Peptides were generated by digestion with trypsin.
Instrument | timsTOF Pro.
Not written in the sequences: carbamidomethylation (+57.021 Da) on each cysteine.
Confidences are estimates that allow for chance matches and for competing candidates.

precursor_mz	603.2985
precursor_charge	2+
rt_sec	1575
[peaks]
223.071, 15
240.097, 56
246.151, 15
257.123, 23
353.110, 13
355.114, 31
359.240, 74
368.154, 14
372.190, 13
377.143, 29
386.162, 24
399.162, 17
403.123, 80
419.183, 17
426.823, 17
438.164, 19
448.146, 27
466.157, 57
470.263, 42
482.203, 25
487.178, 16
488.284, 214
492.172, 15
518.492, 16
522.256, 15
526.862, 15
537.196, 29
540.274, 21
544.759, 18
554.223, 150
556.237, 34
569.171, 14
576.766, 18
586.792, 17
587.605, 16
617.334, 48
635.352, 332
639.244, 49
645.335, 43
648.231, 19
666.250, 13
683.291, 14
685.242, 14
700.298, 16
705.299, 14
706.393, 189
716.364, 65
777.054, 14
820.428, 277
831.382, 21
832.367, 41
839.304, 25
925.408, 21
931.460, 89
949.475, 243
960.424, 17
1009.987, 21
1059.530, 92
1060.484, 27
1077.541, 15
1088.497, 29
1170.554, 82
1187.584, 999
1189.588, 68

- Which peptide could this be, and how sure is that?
  QQENAFEIAR
Estimated probability: 0.99

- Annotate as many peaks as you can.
  240.10 is b2-17; 257.12 is b2; 359.24 is y3; 368.15 is b3-18; 386.16 is b3; 470.26 is y4-18; 482.20 is b4-18; 488.28 is y4; 554.22 is b5-17; 617.33 is y5-18; 635.35 is y5; 700.30 is b6-18; 706.39 is y6; 820.43 is y7; 931.46 is y8-18; 949.48 is y8; 960.42 is b8; 1059.53 is y9-18; 1077.54 is y9

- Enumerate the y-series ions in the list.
  y3, y4, y5, y6, y7, y8 and y9.

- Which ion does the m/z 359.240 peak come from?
  What appears at m/z 359.240 is y3, namely the last 3 residues (IAR), charge 1+.

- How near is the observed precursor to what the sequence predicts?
  Since the calculated m/z is 603.2991, the error works out to -1.0 ppm.

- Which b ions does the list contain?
  b2, b3 and b8.